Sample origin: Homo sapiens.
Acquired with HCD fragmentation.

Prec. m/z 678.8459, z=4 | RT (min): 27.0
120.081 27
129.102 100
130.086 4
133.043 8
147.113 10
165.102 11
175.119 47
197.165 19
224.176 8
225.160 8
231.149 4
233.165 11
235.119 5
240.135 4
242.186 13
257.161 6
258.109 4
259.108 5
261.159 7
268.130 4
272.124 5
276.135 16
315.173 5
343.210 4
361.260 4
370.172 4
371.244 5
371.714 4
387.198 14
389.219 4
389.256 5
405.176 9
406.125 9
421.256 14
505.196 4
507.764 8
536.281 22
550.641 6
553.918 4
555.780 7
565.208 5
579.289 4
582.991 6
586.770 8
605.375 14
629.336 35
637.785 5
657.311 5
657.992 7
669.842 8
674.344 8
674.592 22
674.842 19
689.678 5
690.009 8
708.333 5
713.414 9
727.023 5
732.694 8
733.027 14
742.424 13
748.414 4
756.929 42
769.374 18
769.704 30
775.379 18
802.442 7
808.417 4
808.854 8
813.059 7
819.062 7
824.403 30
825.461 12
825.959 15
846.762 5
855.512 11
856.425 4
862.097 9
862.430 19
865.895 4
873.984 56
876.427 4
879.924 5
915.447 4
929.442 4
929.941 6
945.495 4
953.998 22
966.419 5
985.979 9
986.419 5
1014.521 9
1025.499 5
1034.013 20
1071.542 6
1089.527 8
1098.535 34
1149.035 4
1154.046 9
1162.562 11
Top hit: KLFQEC(cam)C(cam)PHSTDRVVLIGGKPDR (confidence 99%)
Formula: C116H190N36O35S2 | Calculated monoisotopic mass: 2711.3636 Da | Error: -3.3 ppm | Cleavages seen: 18 of 22 | Residues the ladder does not order: T11-D12, G18-K20
Peak annotations:
* 120.081 = immonium F
* 133.043 = immonium C(cam)
* 175.119 = y1
* 224.176 = b2-H2O
* 225.160 = b2-NH3
* 233.165 = int LF-CO
* 235.119 = int PH
* 242.186 = b2
* 258.109 = int QE
* 261.159 = int LF
* 276.135 = int FQ
* 315.173 = y6^2
* 361.260 = a3
* 370.172 = y3-NH3
* 371.244 = b3-H2O
* 371.714 = y7^2
* 387.198 = y3
* 389.219 = int LFQ
* 389.256 = b3
* 405.176 = int FQE
* 550.641 = y15^3
* 553.918 = b13^3
* 565.208 = int FQEC(cam)
* 582.991 = y16^3
* 605.375 = y11^2
* 629.336 = y6
* 674.344 = parent-H2O^4
* 674.592 = parent-NH3^4
* 674.842 = parent-NH3^4 M+1
* 689.678 = y18^3
* 690.009 = y18^3 M+1
* 713.414 = y13^2
* 732.694 = y19^3
* 733.027 = y19^3 M+1
* 742.424 = y7
* 748.414 = y14-NH3^2
* 756.929 = y14^2
* 775.379 = y20^3
* 808.417 = b21^3
* 824.403 = y21^3
* 825.461 = y15^2
* 825.959 = y15^2 M+1
* 846.762 = b22^3
* 855.512 = y8
* 862.097 = y22^3
* 862.430 = y22^3 M+1
* 873.984 = y16^2
* 929.442 = b15^2
* 929.941 = b15^2 M+1
* 945.495 = y17-NH3^2
* 953.998 = y17^2
* 966.419 = b7
* 985.979 = b16^2
* 1025.499 = y18-NH3^2
* 1034.013 = y18^2
* 1089.527 = y19-H2O^2
* 1098.535 = y19^2
* 1154.046 = y20-NH3^2
* 1162.562 = y20^2